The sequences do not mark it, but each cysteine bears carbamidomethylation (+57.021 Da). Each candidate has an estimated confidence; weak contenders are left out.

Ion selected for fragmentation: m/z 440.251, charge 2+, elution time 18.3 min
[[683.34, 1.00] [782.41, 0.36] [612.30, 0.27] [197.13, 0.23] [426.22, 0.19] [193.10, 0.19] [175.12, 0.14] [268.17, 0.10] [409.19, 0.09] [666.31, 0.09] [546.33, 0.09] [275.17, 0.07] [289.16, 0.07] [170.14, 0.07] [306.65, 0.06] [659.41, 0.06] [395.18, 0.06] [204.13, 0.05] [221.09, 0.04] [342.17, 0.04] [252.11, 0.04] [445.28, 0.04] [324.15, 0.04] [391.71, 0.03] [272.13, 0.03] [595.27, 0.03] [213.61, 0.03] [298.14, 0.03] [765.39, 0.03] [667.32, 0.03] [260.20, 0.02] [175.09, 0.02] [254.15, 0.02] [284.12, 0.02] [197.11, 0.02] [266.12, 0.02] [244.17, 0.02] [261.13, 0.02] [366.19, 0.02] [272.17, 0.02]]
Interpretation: GYLTGIAGK (confidence 0.90)
Elemental formula: C40H66N10O12; Explained intensity: 14%; Backbone bonds with an ion: 5 of 8
Matched peaks: 193.10 [a2]; 204.13 [y2]; 221.09 [b2]; 275.17 [y3]; 445.28 [y5]; 546.33 [y6]; 659.41 [y7]

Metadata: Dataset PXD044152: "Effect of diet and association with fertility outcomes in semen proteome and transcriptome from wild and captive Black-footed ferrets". Organism(s): Mustela nigripes. Conditions of this sample: material: semen (pooled by diet group); method: C18 nanoLC 60 min, Orbitrap Exploris 480, data-dependent acquisition. The protease here was trypsin.